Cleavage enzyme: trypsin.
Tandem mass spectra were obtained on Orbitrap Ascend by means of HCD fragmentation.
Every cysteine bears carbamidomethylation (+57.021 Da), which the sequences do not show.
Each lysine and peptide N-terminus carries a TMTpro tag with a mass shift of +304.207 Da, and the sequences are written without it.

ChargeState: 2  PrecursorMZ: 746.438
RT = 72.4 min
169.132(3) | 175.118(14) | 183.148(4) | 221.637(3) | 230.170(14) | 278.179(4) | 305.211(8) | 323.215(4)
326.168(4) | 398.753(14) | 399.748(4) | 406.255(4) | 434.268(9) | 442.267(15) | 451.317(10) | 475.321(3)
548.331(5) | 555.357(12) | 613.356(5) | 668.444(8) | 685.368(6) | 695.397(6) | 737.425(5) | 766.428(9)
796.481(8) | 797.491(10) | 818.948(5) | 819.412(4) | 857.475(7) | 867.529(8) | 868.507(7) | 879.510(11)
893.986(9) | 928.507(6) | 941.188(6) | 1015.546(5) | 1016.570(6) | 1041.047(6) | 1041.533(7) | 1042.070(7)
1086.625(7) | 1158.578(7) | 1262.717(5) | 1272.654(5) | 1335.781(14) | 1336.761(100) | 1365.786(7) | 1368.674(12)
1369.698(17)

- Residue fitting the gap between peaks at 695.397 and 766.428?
  The distance between the peaks is 71.031, which fits the residue mass of alanine (A), 71.037.

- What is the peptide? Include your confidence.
    TAAFALPVLER	almost certain, 99%

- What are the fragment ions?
  175.12 is y1+, 613.36 is y5+, 797.49 is y7+, 1086.63 is y10+, 406.26 is b1+, 548.33 is b3+, 695.40 is b4+, 766.43 is b5+, 879.51 is b6+, 737.43 is prec-H2O++, 305.21 is tag ion

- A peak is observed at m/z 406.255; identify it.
  The peak at m/z 406.255 is assigned to b1+, which represents the first residue (T), charge 1+.

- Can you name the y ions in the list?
  y1, y5, y7 and y10.

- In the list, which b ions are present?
  b1, b3, b4, b5 and b6.